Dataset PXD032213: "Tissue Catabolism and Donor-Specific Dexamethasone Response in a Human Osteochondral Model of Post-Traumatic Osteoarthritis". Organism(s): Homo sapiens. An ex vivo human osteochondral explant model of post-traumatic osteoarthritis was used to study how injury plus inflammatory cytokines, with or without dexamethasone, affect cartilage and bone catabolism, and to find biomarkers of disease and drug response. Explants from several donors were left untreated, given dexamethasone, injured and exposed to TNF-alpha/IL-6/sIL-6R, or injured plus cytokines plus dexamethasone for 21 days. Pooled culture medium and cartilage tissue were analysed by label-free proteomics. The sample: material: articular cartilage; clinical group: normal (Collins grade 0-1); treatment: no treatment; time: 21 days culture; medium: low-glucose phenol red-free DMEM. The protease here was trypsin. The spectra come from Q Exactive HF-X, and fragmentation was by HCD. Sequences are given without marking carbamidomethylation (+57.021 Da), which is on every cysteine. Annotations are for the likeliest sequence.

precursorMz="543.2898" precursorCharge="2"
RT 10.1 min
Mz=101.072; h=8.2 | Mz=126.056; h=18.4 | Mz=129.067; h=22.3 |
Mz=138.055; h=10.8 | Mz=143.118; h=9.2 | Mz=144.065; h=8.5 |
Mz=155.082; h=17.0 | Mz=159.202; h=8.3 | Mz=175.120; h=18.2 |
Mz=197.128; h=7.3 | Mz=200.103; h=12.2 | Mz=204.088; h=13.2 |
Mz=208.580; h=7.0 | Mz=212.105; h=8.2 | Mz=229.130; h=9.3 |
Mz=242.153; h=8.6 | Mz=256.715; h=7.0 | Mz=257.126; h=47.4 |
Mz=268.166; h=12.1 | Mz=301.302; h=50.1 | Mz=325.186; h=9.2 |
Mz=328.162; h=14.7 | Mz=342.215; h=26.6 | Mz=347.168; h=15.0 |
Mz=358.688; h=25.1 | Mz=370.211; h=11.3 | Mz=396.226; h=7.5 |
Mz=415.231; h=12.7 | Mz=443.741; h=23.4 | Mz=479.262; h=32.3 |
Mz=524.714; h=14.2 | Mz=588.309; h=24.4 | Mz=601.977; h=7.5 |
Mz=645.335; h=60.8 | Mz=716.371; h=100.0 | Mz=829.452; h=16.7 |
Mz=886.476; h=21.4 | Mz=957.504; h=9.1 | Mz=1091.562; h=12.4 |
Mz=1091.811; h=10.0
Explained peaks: a2 101.07 | b2 129.07 | y1 175.12 | b3 200.10 | a4 229.13 | int. P[+15.9949]K 242.15 | b4 257.13 | a5 342.22 | y3 347.17 | y7^2 358.69 | b5 370.21 | y8^2 415.23 | y9^2 443.74 | y10^2 479.26 | y5 588.31 | y6 645.34 | y7 716.37 | y8 829.45 | y9 886.48 | y10 957.50
Top candidate: GAAGIAGP[+15.9949]KGDR
Estimated probability: 0.75
Other contenders: none close
Observed mass: 1084.565 Da